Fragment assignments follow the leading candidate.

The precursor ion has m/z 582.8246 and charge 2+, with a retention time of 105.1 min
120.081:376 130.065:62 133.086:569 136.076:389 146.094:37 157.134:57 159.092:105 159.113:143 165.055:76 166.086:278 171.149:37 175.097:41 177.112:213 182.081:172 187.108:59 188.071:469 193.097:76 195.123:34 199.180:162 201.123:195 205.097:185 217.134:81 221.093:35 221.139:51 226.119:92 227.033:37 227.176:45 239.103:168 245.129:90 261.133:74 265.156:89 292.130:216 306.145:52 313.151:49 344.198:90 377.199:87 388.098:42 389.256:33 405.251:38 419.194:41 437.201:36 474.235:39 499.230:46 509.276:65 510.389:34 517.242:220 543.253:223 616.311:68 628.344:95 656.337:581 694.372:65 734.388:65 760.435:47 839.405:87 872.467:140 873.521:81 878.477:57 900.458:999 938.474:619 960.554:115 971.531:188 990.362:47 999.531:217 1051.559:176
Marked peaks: y1 = 205.097, y2 = 292.130, y6 = 839.405, y7 = 938.474, y8 = 1051.559, b2 = 227.176, b6 = 760.435, b7 = 873.521, b8 = 960.554, a2 = 199.180, imm(Y) = 136.076, imm(W) = 159.092
Proposed sequence: ILVDRYLSW
Match confidence: very strong
Competing matches: none close
Mass error: +0.6 ppm | Intensity explained: 24% | Cleavages seen: 6 of 8 | Protein match: Sphingomyelin phosphodiesterase 4 (SMPD4, Q9NXE4) | Protein positions: 225-233 | Taxon: Homo sapiens | Stretches of unproven order: D4-Y6

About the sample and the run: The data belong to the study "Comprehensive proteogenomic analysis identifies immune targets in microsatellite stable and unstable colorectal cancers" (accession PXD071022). Biological source: Homo sapiens. Conditions of this sample: material: primary tumor tissue (large intestine); clinical group: colorectal adenocarcinoma; extract: HLA class I peptides (W6/32 immunoprecipitation). These peptides were analyzed without prior protease digestion. Note that the instrument was Orbitrap Ascend.